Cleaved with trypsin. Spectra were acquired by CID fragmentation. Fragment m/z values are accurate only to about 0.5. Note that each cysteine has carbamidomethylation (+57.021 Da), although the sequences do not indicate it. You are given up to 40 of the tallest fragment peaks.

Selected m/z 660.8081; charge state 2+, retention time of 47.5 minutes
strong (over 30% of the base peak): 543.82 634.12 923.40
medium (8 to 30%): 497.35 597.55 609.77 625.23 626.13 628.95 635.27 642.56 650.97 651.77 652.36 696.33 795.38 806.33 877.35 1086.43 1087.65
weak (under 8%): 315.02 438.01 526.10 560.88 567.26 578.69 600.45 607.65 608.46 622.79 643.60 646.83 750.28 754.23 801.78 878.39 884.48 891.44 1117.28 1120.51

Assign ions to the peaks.
y5+ = 567.26, y6+ = 696.33, y7+ = 795.38, y9+ = 923.40, y10+ = 1086.43, y10++ = 543.82, b5+ = 526.10, b6+ = 625.23, b7+ = 754.23, parent-H2O++ = 651.77

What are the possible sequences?
1. AYYGAVEEFSGK (prob. 99%)

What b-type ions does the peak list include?
b5, b6 and b7.

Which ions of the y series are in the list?
y5, y6, y7, y9 and y10.